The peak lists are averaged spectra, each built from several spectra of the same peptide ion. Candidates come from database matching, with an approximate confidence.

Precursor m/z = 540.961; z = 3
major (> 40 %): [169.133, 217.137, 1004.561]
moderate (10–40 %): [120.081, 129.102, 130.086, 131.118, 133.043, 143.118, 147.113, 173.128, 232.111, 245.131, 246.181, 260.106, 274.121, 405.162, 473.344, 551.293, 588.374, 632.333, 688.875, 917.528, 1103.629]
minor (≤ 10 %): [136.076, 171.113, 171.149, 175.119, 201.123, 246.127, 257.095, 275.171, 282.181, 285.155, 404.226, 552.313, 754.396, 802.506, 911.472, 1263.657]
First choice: IMLC(cam)VSDTIDKVVK (confident)
Modifications: carbamidomethylation on C4; Calculated monoisotopic mass: 1619.8627 Da; Cleavages seen: 12 of 13; Protein: Low-affinity inorganic phosphate transporter PitA (pitA, P0AFJ7); Position in protein: 343-356; Organism: Escherichia coli
What each peak is: 147.113 -> y1 +K, 246.181 -> y2 +V, 173.128 -> y3 2+ +V, 473.344 -> y4 +K, 588.374 -> y5 +D, 802.506 -> y7 +TI, 917.528 -> y8 +D, 1004.561 -> y9 +S, 1103.629 -> y10 +V, 552.313 -> y10 2+, 1263.657 -> y11 +C(cam), 632.333 -> y11 2+, 688.875 -> y12 2+ +L, 754.396 -> y13 2+ +M, 245.131 -> b2 +IM, 129.102 -> y1-H2O, 130.086 -> y1-NH3, 217.137 -> a2, 232.111 -> int(C(cam)V-CO), 246.127 -> int(LC(cam)-CO), 260.106 -> int(C(cam)V), 274.121 -> int(LC(cam)), 405.162 -> int(MLC(cam)), 133.043 -> imm(C(cam))

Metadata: The sample comes from Escherichia coli. The technique used to fragment the peptides was HCD.